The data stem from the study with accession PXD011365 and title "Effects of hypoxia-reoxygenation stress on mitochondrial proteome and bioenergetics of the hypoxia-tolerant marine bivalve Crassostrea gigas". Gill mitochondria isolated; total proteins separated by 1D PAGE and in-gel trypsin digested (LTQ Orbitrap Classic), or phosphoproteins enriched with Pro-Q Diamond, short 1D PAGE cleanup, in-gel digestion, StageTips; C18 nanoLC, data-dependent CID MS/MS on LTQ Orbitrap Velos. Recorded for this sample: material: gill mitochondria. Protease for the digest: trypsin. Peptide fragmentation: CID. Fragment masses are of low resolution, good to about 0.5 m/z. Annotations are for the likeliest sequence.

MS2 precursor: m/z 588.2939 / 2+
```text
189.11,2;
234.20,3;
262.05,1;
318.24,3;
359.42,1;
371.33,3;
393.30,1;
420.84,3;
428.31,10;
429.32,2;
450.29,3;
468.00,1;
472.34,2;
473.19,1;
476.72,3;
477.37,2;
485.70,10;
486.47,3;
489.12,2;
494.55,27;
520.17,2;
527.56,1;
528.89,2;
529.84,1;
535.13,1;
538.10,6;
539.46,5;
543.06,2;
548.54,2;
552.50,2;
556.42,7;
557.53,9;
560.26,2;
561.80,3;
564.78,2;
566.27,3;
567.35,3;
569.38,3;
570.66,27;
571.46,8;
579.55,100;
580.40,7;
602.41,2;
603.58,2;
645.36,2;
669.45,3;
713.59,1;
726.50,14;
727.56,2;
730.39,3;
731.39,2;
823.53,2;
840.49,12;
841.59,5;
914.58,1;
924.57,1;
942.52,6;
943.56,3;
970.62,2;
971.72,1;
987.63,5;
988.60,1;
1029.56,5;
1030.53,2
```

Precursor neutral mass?
1174.573 Da, which is the difference m/z − 1.00728 multiplied by 2.

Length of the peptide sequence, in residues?
11 residues.

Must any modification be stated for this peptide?
Nope.

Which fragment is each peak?
234.20 → y2
318.24 → b3-H2O
371.33 → y3
420.84 → y8^2
428.31 → y4
429.32 → y4 iso1
450.29 → b4
494.55 → y9^2
538.10 → y10^2
556.42 → y5
579.55 → parent-H2O^2
669.45 → y6
726.50 → y7
727.56 → y7 iso1
730.39 → b7-H2O
823.53 → y8-NH3
840.49 → y8
841.59 → y8 iso1
942.52 → b9
943.56 → b9 iso1
970.62 → y9-NH3
971.72 → y9-NH3 iso1
987.63 → y9
988.60 → y9 iso1
1029.56 → b10
1030.53 → b10 iso1

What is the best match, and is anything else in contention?
TSFNGLQGHSK
Estimated confidence: 99%